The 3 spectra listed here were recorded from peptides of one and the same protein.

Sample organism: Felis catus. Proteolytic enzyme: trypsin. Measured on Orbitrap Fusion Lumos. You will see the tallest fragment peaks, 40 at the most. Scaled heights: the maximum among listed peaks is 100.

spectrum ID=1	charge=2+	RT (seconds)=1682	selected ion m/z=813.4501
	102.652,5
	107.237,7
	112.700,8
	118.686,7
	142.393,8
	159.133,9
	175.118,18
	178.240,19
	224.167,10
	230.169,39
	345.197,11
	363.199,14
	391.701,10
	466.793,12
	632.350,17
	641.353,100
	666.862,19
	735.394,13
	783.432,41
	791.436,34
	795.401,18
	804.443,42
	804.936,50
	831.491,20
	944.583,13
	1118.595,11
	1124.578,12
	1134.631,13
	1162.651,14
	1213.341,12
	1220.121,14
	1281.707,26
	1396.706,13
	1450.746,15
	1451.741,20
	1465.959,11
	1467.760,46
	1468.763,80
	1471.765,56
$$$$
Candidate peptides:
* (tmt)-DK(tmt)EISMTSTR, firm, 99%
Explained peaks: 175.118 is y1 | 363.199 is y3 | 795.401 is y7 | 1281.707 is y9 | 641.353 is y9²⁺ | 345.197 is b1 | 831.491 is b3 | 944.583 is b4 | 1162.651 is b6 | 632.350 is b7²⁺ | 666.862 is b8-H2O²⁺ | 804.443 is precursor-H2O²⁺ | 804.936 is precursor-NH3²⁺ | 230.169 is tag ion

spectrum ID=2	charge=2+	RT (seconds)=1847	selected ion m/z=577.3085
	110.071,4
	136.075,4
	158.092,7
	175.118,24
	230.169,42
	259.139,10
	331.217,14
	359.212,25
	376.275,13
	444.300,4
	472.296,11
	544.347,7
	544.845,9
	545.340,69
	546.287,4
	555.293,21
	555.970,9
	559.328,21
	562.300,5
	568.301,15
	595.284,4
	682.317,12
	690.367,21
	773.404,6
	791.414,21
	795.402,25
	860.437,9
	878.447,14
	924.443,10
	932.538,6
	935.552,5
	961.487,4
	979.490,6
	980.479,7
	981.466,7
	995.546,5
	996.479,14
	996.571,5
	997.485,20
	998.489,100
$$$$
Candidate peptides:
* (tmt)-EISMTSTR, firm, 99%
Explained peaks: 175.118 is y1 | 595.284 is y5 | 682.317 is y6 | 795.402 is y7 | 359.212 is b1 | 472.296 is b2 | 559.328 is b3 | 690.367 is b4 | 791.414 is b5 | 878.447 is b6 | 979.490 is b7 | 158.092 is y1-NH3 | 259.139 is y2-NH3 | 773.404 is b5-H2O | 860.437 is b6-H2O | 961.487 is b7-H2O | 331.217 is a1 | 444.300 is a2 | 568.301 is precursor-H2O²⁺ | 230.169 is tag ion

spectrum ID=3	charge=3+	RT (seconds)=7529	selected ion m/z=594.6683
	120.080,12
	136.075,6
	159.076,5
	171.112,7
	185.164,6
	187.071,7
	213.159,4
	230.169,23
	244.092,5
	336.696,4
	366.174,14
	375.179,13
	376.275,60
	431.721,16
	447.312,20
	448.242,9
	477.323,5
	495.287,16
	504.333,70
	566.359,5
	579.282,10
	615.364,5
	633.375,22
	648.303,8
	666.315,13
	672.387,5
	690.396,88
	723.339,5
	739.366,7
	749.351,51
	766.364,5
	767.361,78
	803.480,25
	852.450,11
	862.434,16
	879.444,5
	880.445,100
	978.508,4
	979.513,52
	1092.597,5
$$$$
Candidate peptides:
* (tmt)-MSMSTLVLGEGAK(tmt), firm, 99%
Explained peaks: 376.275 is y1 | 447.312 is y2 | 504.333 is y3 | 633.375 is y4 | 690.396 is y5 | 803.480 is y6 | 448.242 is b2 | 579.282 is b3 | 666.315 is b4 | 767.361 is b5 | 880.445 is b6 | 979.513 is b7 | 1092.597 is b8 | 615.364 is y4-H2O | 672.387 is y5-H2O | 336.696 is y5-H2O²⁺ | 648.303 is b4-H2O | 749.351 is b5-H2O | 862.434 is b6-H2O | 739.366 is a5 | 852.450 is a6 | 159.076 is internal-GE-CO | 171.112 is internal-LG | 185.164 is internal-LV-CO | 187.071 is internal-GE | 213.159 is internal-LV | 244.092 is internal-GEG | 230.169 is tag ion

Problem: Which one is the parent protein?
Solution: Protein AMBP (AMBP, E1CJT2).

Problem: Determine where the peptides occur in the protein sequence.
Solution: MSMSTLVLGEGAK (63-75), DKEISMTSTR (76-85), EISMTSTR (78-85).

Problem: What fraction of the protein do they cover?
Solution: The coverage comes to 23 of 352 residues, or 7%.